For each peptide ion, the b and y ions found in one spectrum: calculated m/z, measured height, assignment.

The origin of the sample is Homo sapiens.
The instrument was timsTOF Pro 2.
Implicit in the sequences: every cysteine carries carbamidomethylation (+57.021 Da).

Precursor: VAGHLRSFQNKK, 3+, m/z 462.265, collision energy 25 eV
365.193 51 "b4"
454.259 29 "y7++"
510.801 34 "y8++"
579.331 44 "y9++"
607.841 100 "y10++"
643.360 24 "y11++"
751.410 23 "y6"
868.479 29 "b8"
1110.580 9 "b10"

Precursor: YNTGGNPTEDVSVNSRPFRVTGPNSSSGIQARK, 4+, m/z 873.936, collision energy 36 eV
379.161 100 "b3"
607.247 36 "b6"
704.300 31 "b7"
759.447 32 "y7"
805.348 41 "b8"
846.479 42 "y8"
1148.485 26 "b11"

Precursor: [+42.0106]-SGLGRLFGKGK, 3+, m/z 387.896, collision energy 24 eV
387.219 46 "b7++"
389.251 28 "y4"
431.767 62 "y8++"
488.309 52 "y9++"
508.288 46 "b10++"
513.278 20 "b5"
516.819 100 "y10++"
536.319 30 "y5"
626.362 28 "b6"
649.403 16 "y6"
773.430 17 "b7"

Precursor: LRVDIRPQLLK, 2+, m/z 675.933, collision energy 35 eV
369.261 100 "b3"
484.288 33 "b4"
598.392 63 "y5"
753.473 98 "b6"
754.493 85 "y6"
850.526 38 "b7"
867.577 78 "y7"
1081.673 67 "y9"

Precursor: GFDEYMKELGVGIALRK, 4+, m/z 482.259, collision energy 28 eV
303.214 59 "y2"
378.758 85 "y7++"
463.811 100 "y9++"
487.335 57 "y4"
528.332 66 "y10++"
600.419 60 "y5"
657.441 68 "y6"
657.900 66 "y12++"
756.509 75 "y7"
803.953 65 "y14++"
813.531 41 "y8"
926.615 86 "y9"
1000.408 94 "b8"
1055.657 46 "y10"

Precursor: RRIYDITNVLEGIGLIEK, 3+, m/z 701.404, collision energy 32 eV
352.696 95 "b5++"
389.239 59 "y3"
516.783 66 "b8++"
559.345 74 "y5"
589.357 100 "b4"
622.859 76 "b10++"
699.914 14 "y13++"
704.384 59 "b5"
729.451 64 "y7"
800.944 49 "b14++"
817.468 36 "b6"
857.486 80 "b15++"
858.493 69 "y8"
914.028 84 "b16++"
971.577 71 "y9"
978.549 95 "b17++"

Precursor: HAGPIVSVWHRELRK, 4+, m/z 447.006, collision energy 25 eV
209.103 36 "b2"
303.214 13 "y2"
351.224 15 "y5++"
363.178 22 "b4"
416.298 20 "y3"
476.262 28 "b5"
512.794 57 "y7++"
542.788 27 "b10++"
545.341 14 "y4"
562.328 23 "y8++"
575.330 22 "b6"
605.844 100 "y9++"
655.378 94 "y10++"
662.362 22 "b7"
711.920 24 "y11++"